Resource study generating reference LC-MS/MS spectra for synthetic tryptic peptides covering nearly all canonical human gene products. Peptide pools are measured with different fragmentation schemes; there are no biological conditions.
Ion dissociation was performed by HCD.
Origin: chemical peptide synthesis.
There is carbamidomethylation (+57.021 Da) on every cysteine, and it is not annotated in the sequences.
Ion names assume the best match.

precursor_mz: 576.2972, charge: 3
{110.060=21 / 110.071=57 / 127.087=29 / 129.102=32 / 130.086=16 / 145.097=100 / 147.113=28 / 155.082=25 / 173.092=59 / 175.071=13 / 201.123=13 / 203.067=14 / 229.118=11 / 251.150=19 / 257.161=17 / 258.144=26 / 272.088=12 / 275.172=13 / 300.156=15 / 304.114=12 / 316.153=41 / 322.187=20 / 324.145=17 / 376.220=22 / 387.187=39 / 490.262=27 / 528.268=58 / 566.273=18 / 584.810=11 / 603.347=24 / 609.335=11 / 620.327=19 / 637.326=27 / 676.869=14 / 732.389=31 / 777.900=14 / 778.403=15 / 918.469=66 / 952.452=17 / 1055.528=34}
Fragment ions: 147.113 -> y1, 275.172 -> y2, 376.220 -> y3, 490.262 -> y4, 603.347 -> y5, 732.389 -> y6, 918.469 -> y7, 1055.528 -> y8, 528.268 -> y8++, 584.810 -> y9++, 620.327 -> y10++, 676.869 -> y11++, 777.900 -> y13++, 173.092 -> b2, 129.102 -> y1-H2O, 130.086 -> y1-NH3, 257.161 -> y2-H2O, 258.144 -> y2-NH3, 155.082 -> b2-H2O, 145.097 -> a2, 175.071 -> int(SD-CO), 201.123 -> int(DI-CO), 203.067 -> int(SD), 229.118 -> int(DI), 251.150 -> int(LH), 300.156 -> int(DIA), 304.114 -> int(TSD), 316.153 -> int(SDI), 322.187 -> int(ALH), 324.145 -> int(HW), 387.187 -> int(SDIA), 566.273 -> int(LHWE), 110.071 -> Imm-H, 778.403 -> y13++ isotope
Plausible peptides:
* ATSDIALHWEINTQK 99%
Error: +0.7 ppm
Precursor neutral mass: 1725.870 Da
Residues the ladder does not order: A1-T2, S3-D4